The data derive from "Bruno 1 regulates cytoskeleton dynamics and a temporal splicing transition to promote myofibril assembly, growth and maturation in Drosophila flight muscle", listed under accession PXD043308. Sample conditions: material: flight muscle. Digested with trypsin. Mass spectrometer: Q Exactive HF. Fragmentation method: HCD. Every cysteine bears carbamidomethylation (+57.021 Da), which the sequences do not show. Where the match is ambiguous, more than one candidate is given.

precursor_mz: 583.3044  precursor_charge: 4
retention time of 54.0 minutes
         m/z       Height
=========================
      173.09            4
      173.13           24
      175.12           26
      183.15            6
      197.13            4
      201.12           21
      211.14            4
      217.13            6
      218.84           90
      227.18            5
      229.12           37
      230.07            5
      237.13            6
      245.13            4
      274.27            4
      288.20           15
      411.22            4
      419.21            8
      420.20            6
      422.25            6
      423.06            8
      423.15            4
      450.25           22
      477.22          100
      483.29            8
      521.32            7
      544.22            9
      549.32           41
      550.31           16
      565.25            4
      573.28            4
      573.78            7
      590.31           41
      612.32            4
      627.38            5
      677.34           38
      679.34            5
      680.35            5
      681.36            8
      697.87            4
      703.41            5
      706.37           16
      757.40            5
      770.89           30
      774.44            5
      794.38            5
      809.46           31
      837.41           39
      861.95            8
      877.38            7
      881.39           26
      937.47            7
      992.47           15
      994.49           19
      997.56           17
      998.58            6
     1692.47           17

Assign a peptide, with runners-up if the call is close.
LAQHVPTLHPTSEELSIGNMR
ID confidence: confident
Other possibilities: none

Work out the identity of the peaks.
175.12 y1 +R
420.20 y3 +NM
477.22 y4 +G
590.31 y5 +I
677.34 y6 +S
450.25 b4
549.32 b5 +V
997.56 b9
706.37 b13^2
770.89 b14^2 +E
573.28 y5-NH3
861.95 b16-H2O^2
422.25 a4
521.32 a5
544.22 int(PTSEE)

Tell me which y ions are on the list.
y1, y3, y4, y5 and y6.

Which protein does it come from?
small monomeric GTPase (Sar1, Q9VD29), residues 45 to 65.

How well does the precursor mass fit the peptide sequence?
By calculation the m/z is 583.3035, which means an error of +1.6 ppm.

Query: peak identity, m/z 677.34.
The ion y6 gives the peak at m/z 677.34; it corresponds to the last 6 residues (SIGNMR), charge 1+.